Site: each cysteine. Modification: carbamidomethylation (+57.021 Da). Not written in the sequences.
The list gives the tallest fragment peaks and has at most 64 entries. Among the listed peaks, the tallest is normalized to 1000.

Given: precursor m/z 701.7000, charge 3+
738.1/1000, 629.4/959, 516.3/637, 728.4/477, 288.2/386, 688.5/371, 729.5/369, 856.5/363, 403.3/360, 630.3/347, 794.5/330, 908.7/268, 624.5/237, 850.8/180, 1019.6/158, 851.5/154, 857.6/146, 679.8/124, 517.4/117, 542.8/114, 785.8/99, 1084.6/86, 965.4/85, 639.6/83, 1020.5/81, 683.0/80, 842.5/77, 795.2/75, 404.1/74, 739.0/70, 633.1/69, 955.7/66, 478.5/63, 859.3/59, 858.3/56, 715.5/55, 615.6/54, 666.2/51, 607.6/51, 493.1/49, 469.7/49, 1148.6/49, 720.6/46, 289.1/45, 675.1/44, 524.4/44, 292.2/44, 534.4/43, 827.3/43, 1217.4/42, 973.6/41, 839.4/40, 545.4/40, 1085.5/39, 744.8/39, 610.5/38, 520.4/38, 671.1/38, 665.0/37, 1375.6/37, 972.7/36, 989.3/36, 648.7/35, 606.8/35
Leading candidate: ADLERQNQEYQVLLDIR, probability 0.99
Theoretical neutral mass: 2102.0756 Da
Mass error: +1.2 ppm
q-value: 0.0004
Source protein: Keratin, type I cuticular Ha3-I (Krt33a, Q8K0Y2)
Position in protein: 330-346
Protein's organism: Mus musculus
Ion assignments: 288.2 -> y2; 403.3 -> y3; 516.3 -> y4; 629.4 -> y5; 728.4 -> y6; 856.5 -> y7; 1019.6 -> y8; 1148.6 -> y9; 827.3 -> b7; 1084.6 -> b9; 542.8 -> b9++; 624.5 -> b10++; 1375.6 -> b11; 688.5 -> b11++; 738.1 -> b12++; 794.5 -> b13++; 850.8 -> b14++; 908.7 -> b15++; 965.4 -> b16++; 679.8 -> b11-NH3++ or b11-H2O++; 785.8 -> b13-H2O++ or b13-NH3++; 404.1 -> y3 13C; 517.4 -> y4 13C; 630.3 -> y5 13C; 857.6 -> y7 13C; 1020.5 -> y8 13C; 1085.5 -> b9 13C

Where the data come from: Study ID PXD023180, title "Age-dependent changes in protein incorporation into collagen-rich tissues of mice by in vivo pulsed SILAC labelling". This one is from Mus musculus. Conditions of this sample: treatment: pulsed SILAC heavy lysine diet. Digest: trypsin. Which fragmentation method? CID. Fragment tolerance: 0.5 m/z.